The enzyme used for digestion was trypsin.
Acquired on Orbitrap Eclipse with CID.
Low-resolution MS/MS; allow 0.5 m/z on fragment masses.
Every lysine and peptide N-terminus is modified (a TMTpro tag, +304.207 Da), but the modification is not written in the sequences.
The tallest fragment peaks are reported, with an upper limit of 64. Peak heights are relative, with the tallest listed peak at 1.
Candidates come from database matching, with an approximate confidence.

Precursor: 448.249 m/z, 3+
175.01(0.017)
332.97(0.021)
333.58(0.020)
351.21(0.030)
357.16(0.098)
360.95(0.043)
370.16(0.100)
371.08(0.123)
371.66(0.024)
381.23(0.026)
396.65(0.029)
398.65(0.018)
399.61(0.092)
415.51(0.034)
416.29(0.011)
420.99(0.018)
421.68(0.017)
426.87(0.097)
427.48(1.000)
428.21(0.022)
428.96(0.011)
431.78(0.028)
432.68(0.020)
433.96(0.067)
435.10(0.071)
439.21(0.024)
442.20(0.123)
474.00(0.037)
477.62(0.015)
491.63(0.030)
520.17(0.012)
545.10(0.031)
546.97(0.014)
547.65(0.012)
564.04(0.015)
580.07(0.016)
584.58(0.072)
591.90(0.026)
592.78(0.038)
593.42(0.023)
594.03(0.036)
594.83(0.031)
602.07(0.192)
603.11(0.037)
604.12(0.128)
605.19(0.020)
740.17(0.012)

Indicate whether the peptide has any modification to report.
Modifications to report: none.

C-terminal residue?
R (arginine).

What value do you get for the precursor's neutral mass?
1341.725 Da = 3 × (m/z − 1.00728).

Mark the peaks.
y3 +GER 360.95
y4 +L 474.00
y5 +A 545.10
y6 +G 602.07
y7++ +H 370.16
b1 +E 433.96
b3 +IG 604.12
b4++ +H 371.08
b5++ +G 399.61
b6++ +A 435.10
b7++ +L 491.63
b9++ +GE 584.58
p-H2O+++ 442.20
y6 iso1 603.11
b3 iso1 605.19

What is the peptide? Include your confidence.
1. EIGHGALGER - high, 99%

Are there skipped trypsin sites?
None present.

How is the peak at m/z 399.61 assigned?
At m/z 399.61: b5++, corresponding to the first 5 residues (EIGHG), charge 2+.

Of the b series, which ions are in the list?
b1, b3, b4, b5, b6, b7 and b9.